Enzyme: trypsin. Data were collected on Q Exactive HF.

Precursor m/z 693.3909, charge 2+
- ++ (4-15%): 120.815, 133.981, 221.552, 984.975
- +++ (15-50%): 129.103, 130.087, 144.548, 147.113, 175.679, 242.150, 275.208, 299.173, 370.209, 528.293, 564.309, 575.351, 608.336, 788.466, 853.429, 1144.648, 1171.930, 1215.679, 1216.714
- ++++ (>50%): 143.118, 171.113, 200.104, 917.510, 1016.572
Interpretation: GIAQVENVSNVKK
Conf.: very high, 99%
Alternative assignments: none in contention
Modifications: none
Theoretical neutral mass: 1384.7674 Da
Error: -0.1 ppm
Intensity explained: 83%
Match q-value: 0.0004
Order not fixed by the main ion series: G1-I2, N7-V8, S9-V11
Fragment matches: 917.510 [y8], 1016.572 [y9], 143.118 [a2], 200.104 [internal AQ], 171.113 [b2], 129.103 [y1-H2O], 788.466 [y7], 147.113 [y1], 1215.679 [y11], 1144.648 [y10], 608.336 [y11 2+], 242.150 [b3], 564.309 [y10-NH3 2+], 275.208 [y2], 575.351 [y5], 130.087 [y1-NH3], 299.173 [internal AQV], 370.209 [b4]